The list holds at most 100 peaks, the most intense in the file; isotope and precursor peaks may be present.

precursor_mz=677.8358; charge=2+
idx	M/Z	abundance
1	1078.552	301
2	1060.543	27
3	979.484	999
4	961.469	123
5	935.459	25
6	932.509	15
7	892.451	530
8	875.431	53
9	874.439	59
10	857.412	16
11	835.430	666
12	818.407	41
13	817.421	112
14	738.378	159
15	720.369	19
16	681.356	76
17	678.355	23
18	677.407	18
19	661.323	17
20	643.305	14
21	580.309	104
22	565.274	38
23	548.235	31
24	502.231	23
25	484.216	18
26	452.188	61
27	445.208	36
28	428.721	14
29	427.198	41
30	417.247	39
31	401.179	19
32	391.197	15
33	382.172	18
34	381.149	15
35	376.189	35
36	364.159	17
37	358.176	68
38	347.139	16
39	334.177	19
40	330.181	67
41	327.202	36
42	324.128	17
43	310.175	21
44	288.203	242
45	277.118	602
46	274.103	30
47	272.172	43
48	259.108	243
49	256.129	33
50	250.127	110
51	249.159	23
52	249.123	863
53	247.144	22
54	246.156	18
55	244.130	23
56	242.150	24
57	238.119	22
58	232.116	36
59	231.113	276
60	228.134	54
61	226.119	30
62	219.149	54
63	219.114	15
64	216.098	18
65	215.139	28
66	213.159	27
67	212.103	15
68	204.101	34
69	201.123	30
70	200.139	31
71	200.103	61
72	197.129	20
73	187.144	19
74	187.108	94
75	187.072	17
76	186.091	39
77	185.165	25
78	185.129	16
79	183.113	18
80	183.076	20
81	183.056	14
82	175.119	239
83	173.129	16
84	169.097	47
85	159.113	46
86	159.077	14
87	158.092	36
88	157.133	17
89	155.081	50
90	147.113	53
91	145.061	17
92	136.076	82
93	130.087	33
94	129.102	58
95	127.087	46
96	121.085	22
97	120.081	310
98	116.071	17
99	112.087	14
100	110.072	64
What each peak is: 175.119 = y_1+ +R | 288.203 = y_2+ +L | 417.247 = y_3+ +E | 580.309 = y_4+ +Y | 681.356 = y_5+ +T | 738.378 = y_6+ +G | 835.430 = y_7+ +P | 892.451 = y_8+ +G | 979.484 = y_9+ +S | 1078.552 = y_10+ +V | 277.118 = b_2+ +EF | 376.189 = b_3+ +V | 158.092 = y_1-NH3+ | 720.369 = y_6-H2O+ | 817.421 = y_7-H2O+ | 818.407 = y_7-NH3+ | 874.439 = y_8-H2O+ | 875.431 = y_8-NH3+ | 961.469 = y_9-H2O+ | 1060.543 = y_10-H2O+ | 259.108 = b_2-H2O+ | 358.176 = b_3-H2O+ | 445.208 = b_4-H2O+ | 502.231 = b_5-H2O+ | 249.123 = a_2+ | 127.087 = int GP-CO | 145.061 = int SG | 155.081 = int GP | 159.077 = int GT | 159.113 = int VS-CO | 169.097 = int VS-H2O | 187.108 = int VS | 212.103 = int GPG | 219.149 = int FV-CO | 226.119 = int VSG-H2O | 238.119 = int PGT-H2O | 244.130 = int VSG | 247.144 = int FV | 256.129 = int PGT | 334.177 = int FVS | 391.197 = int FVSG | 548.235 = int PGTYE | 661.323 = int PGTYEL | 112.087 = immonium R-NH3 | 120.081 = immonium F | 136.076 = immonium Y | 121.085 = immonium F M+1 | 250.127 = a_2+ M+1
Best candidate: EFVSGPGTYELR
Estimated probability: 99%
Modified residues: none
Bonds covered: 10 of 11
Measured neutral mass: 1353.657 Da
Residues the ladder does not order: E1-F2

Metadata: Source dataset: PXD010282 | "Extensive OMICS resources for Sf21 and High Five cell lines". The study's record names Spodoptera frugiperda and Trichoplusia ni. Experimental condition: strain: Sf21; material: cells; extract: tryptic peptides, high pH reversed-phase prefractionated; method: MaxQuant Andromeda peak list, HCD FTMS. Cleaved with trypsin. Fragments with a clear isotope pattern were recalculated as singly charged ions.